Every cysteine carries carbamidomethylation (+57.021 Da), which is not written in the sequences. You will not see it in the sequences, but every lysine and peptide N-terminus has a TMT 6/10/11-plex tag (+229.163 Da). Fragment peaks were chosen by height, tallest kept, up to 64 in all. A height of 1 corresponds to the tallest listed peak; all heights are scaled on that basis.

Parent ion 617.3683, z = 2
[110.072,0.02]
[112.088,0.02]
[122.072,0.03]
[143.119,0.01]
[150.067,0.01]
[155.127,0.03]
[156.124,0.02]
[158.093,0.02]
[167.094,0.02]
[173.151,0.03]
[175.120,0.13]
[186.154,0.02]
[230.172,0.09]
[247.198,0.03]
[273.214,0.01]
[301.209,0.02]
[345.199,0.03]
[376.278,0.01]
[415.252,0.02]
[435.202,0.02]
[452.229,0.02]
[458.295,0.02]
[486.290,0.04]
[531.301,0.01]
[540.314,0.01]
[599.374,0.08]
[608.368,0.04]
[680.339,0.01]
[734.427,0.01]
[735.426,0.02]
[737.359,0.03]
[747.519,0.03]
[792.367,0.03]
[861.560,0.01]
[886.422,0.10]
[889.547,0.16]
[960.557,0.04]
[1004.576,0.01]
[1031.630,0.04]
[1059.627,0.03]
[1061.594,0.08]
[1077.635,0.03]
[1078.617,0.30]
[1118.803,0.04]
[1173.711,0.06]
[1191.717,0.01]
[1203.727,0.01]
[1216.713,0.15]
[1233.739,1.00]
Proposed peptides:
* DKNSGVR: good
Theoretical neutral mass: 1232.7243 Da
Backbone bonds with an ion: 3 of 6
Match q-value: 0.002
From protein: Citrate synthase (cisY, Q0K8G2)
Protein positions: 298-304
Organism: Cupriavidus necator
Measured neutral mass: 1232.722 Da
Residues the ladder does not order: K2-G5
Fragment annotation:
[110.072,0.02] [?]
[112.088,0.02] [immonium R-NH3]
[122.072,0.03] [?]
[143.119,0.01] [?]
[150.067,0.01] [?]
[155.127,0.03] [?]
[156.124,0.02] [?]
[158.093,0.02] [y_1-NH3]
[167.094,0.02] [?]
[173.151,0.03] [?]
[175.120,0.13] [y_1]
[186.154,0.02] [?]
[230.172,0.09] [tag ion]
[247.198,0.03] [?]
[273.214,0.01] [?]
[301.209,0.02] [?]
[345.199,0.03] [b_1]
[376.278,0.01] [?]
[415.252,0.02] [?]
[435.202,0.02] [?]
[452.229,0.02] [?]
[458.295,0.02] [?]
[486.290,0.04] [?]
[531.301,0.01] [?]
[540.314,0.01] [?]
[599.374,0.08] [?]
[608.368,0.04] [precursor-H2O++]
[680.339,0.01] [?]
[734.427,0.01] [?]
[735.426,0.02] [?]
[737.359,0.03] [?]
[747.519,0.03] [?]
[792.367,0.03] [?]
[861.560,0.01] [?]
[886.422,0.10] [?]
[889.547,0.16] [y_6]
[960.557,0.04] [b_5]
[1004.576,0.01] [?]
[1031.630,0.04] [a_6]
[1059.627,0.03] [b_6]
[1061.594,0.08] [?]
[1077.635,0.03] [?]
[1078.617,0.30] [?]
[1118.803,0.04] [?]
[1173.711,0.06] [?]
[1191.717,0.01] [?]
[1203.727,0.01] [?]
[1216.713,0.15] [?]
[1233.739,1.00] [precursor]

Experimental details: Species sampled: Cupriavidus necator H16. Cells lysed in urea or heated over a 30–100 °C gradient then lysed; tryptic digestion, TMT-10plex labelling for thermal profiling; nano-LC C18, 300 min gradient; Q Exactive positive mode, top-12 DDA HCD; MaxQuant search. The sample: strain: H16; material: cells. The protease here was trypsin. Mass spectrometer: Q Exactive. The software merged each recognised isotope cluster into one peak at charge 1.